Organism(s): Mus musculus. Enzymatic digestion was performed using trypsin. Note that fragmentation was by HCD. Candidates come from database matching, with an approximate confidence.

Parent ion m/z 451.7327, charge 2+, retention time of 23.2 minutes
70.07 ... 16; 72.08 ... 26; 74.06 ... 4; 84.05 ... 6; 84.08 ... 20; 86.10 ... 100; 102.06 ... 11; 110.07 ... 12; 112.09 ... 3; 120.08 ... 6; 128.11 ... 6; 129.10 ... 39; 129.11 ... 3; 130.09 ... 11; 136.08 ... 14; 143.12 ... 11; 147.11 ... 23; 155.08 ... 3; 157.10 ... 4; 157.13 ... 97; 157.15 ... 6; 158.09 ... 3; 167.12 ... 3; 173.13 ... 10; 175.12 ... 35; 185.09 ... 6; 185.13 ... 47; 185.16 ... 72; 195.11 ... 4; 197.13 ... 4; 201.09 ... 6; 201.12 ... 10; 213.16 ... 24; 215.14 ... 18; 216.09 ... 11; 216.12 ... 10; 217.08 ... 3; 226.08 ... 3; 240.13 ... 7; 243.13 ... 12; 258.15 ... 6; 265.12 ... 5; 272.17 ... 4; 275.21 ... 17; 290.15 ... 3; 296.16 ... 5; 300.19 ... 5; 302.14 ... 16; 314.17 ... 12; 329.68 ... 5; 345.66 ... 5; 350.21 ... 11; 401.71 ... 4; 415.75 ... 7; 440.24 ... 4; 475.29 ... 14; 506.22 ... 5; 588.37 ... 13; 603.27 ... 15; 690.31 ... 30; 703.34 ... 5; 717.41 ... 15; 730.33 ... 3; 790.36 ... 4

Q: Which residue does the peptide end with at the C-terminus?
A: Arginine (R)

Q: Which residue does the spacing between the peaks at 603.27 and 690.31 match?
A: Observed difference: 87.04. Matching residue: serine (S). Residue mass: 87.03.

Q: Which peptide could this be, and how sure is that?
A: VISPSEDR - 0.98

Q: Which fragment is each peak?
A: 175.12 [y1] | 290.15 [y2] | 506.22 [y4] | 603.27 [y5] | 302.14 [y5^2] | 690.31 [y6] | 345.66 [y6^2] | 213.16 [b2] | 300.19 [b3] | 158.09 [y1-NH3] | 185.16 [a2] | 70.07 [imm P] | 72.08 [imm V] | 84.05 [imm E-H2O] | 86.10 [imm L/I] | 102.06 [imm E] | 112.09 [imm R-NH3] | 129.11 [imm R]

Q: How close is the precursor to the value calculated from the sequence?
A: The calculated value is m/z 451.7325, and the resulting error is +0.4 ppm.

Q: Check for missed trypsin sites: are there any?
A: No missed sites.